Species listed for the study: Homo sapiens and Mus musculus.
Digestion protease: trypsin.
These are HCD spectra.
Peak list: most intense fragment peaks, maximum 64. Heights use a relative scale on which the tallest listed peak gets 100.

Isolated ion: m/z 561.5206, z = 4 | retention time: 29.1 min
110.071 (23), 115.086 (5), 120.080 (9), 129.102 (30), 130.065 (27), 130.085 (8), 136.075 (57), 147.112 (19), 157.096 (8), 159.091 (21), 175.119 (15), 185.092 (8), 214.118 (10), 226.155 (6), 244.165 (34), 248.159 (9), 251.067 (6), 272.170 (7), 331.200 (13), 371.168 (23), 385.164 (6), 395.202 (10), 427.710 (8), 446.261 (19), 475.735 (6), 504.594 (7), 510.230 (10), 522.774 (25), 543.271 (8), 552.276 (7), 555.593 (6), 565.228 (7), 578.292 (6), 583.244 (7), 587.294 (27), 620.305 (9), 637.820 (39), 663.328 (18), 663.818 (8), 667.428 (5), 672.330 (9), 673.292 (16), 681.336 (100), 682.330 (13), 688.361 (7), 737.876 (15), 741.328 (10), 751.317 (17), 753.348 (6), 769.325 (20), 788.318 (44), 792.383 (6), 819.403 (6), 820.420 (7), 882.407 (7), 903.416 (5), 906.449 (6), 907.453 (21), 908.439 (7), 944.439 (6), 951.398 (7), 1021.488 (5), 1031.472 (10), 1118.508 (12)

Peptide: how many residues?
Residue count: 21.

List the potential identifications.
SPSHSSWLSTEGGRDSIQSPK (confidence 99%)

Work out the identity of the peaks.
y13++ at 681.34; y12++ at 637.82; y2 at 244.17; y1-H2O at 129.10; y11++ at 587.29; y10++ at 522.77; imm H at 110.07; imm W at 159.09; b7 at 769.33; y1 at 147.11; b7-H2O at 751.32; y14++ at 737.88; y3 at 331.20; a7 at 741.33; y13-H2O++ at 672.33; a2 at 157.10; y1-NH3 at 130.09; b2 at 185.09; b8 at 882.41; b6 at 583.24; b6-H2O at 565.23; b7++ at 385.16; y11-H2O++ at 578.29; y2-H2O at 226.16; y19-NH3++ at 1021.49

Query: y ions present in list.
y1, y2, y3, y10, y11, y12, y13 and y14.

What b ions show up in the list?
b2, b6, b7 and b8.